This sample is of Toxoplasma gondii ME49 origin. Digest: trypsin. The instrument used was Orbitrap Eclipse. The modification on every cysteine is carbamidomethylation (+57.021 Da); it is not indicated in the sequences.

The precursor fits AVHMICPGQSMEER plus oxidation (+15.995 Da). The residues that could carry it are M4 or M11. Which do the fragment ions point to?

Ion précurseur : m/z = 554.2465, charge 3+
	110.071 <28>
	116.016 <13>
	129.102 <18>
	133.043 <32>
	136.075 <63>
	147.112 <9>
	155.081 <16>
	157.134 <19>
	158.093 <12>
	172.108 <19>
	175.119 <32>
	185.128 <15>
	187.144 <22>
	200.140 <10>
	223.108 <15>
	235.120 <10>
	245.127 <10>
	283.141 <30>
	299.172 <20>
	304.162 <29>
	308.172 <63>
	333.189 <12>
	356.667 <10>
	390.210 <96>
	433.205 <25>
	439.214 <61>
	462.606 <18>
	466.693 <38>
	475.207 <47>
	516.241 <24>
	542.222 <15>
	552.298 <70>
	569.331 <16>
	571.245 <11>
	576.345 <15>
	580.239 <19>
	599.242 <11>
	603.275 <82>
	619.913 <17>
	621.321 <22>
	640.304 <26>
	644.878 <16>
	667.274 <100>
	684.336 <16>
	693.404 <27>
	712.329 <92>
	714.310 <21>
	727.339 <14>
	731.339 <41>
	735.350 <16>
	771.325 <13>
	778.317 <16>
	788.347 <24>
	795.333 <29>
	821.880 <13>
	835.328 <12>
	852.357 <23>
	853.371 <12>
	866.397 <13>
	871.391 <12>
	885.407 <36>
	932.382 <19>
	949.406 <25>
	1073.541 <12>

On the basis of b5 at 552.298, y5 at 667.274 and b6 at 712.329, the site that fits is M11, not M4. The peptide is AVHMICPGQSM(ox)EER; the site is M11.

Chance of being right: 99%
Fragment ions: 110.071 (H immonium), 133.043 (C(cam) immonium), 155.081 (internal-PG), 158.093 (y1-NH3), 175.119 (y1), 283.141 (internal-PGQ), 304.162 (y2), 308.172 (b3), 356.667 (b6++), 433.205 (y3), 439.214 (b4), 466.693 (y8-NH3++), 475.207 (y8++), 516.241 (y4-CH4SO), 542.222 (internal-HMIC), 552.298 (b5), 580.239 (y4), 603.275 (y5-CH4SO), 667.274 (y5), 684.336 (a6), 712.329 (b6), 731.339 (y6-CH4SO), 795.333 (y6), 835.328 (y7-NH3), 852.357 (y7), 866.397 (b8), 885.407 (y8-CH4SO), 932.382 (y8-NH3), 949.406 (y8)